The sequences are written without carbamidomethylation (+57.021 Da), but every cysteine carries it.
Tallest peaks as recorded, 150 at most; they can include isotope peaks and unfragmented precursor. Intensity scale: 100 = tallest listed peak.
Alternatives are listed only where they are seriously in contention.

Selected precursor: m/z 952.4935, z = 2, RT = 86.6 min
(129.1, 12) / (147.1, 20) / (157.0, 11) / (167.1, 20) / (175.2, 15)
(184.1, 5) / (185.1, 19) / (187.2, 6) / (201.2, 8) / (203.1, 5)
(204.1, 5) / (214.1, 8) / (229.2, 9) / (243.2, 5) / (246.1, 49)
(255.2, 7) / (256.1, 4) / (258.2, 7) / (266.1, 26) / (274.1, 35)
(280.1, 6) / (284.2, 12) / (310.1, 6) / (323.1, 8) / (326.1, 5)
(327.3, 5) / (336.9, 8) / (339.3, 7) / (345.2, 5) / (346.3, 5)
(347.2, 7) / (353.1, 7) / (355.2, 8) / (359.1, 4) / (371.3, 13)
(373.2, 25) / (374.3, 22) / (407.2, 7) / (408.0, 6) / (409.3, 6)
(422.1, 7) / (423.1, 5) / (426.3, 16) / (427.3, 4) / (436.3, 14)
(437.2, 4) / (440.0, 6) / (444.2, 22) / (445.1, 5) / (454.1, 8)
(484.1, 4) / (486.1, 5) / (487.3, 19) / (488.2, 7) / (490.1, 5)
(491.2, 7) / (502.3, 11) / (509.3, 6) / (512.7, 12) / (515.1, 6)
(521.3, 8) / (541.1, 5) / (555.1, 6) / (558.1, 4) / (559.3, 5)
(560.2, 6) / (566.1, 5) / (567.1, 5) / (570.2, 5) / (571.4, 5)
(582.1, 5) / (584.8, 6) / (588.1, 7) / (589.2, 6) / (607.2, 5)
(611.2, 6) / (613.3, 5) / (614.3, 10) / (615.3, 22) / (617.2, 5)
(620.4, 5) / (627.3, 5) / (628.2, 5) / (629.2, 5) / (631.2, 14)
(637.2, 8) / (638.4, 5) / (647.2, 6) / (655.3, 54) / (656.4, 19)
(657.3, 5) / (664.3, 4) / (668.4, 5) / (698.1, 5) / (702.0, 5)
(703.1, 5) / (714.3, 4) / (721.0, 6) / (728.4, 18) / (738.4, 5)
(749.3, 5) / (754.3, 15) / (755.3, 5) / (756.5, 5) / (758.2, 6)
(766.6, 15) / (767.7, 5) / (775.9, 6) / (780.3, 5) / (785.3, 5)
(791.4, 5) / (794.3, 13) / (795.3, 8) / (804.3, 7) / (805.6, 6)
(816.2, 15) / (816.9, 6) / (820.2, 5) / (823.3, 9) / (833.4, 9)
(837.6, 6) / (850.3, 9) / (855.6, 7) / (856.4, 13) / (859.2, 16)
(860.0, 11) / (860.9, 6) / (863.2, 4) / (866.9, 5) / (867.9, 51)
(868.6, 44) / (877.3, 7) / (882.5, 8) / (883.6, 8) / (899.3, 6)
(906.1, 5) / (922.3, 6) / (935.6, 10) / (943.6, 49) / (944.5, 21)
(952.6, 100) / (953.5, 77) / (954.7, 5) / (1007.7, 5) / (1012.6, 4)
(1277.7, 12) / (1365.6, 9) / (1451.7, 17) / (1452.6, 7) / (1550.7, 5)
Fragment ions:
y1 +K	147.1
y3 +SL	347.2
y4 +P	444.2
y6 +PN	655.3
y7 +V	754.3
y8 +K	882.5
y12(2+)	702.0
y13(2+) +E	766.6
b2 +CL	274.1
b3 +V	373.2
b4 +E	502.3
b5 +E	631.2
b6 +Y	794.3
y1-18	129.1
y2-17	243.2
y4-18	426.3
b3-18	355.2
b5-18	613.3
a2	246.1
a3	345.2
p-18(2+)	943.6
y4-18 iso1	427.3
y4 iso1	445.1
y6 iso1	656.4
y7 iso1	755.3
b6 iso1	795.3
Top candidate: CLVEEYVEKVPNPSLK
ID confidence: confident
Mods: only the fixed ones
Calculated monoisotopic mass: 1902.9761 Da
Precursor mass error: -1.9 ppm
Matched intensity: 27%
Cleavages seen: 11 of 15
Protein's organism: Mus musculus
Order not fixed by the main ion series: C1-L2, V7-E8, P11-N12, S14-L15

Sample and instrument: The sample was prepared from Mus musculus. Conditions of this sample: material: foetal testis; time: embryonic day 16.5; genotype: wild type; treatment: benzonase; extract: anti-HA immunoprecipitation. Protease used: trypsin. Recorded with HCD fragmentation (instrument: Orbitrap Fusion Lumos). The fragment scans are low resolution (about ±0.5 m/z).